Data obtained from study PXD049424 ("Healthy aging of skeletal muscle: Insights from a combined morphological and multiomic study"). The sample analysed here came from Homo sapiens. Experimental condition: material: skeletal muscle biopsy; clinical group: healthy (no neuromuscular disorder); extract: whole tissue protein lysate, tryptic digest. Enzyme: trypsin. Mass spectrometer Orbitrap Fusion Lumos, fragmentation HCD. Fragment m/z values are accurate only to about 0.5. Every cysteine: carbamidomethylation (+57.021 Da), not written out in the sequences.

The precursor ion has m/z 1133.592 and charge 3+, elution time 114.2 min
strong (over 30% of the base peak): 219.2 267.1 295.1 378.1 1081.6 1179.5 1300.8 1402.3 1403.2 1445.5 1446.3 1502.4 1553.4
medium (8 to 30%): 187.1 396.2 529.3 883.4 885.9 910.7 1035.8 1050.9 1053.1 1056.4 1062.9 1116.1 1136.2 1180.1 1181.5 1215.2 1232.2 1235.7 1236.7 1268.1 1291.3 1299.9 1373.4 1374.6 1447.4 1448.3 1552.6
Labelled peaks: 267.1 -> a2, 295.1 -> b2, 378.1 -> b3-H2O or y7++, 396.2 -> b3, 529.3 -> y5, 883.4 -> y8, 885.9 -> y16++, 1179.5 -> y21++, 1235.7 -> y22++, 1299.9 -> y23++, 1373.4 -> y24++, 1445.5 -> y26++, 1552.6 -> y28++
Candidate: YMTISGFQIEETIDRETSGNLEQLLLAVVK as its M+1 isotope 0.60; or YMTISGFQIEETIDRETSGN(deam)LEQLLLAVVK 0.15; or YMTISGFQ(deam)IEETIDRETSGNLEQLLLAVVK 0.05
Source protein: Annexin A5 (ANXA5, P08758)
Location: 213-242
Taxon: Homo sapiens
Neutral mass: 3397.754 Da (M+1 peak)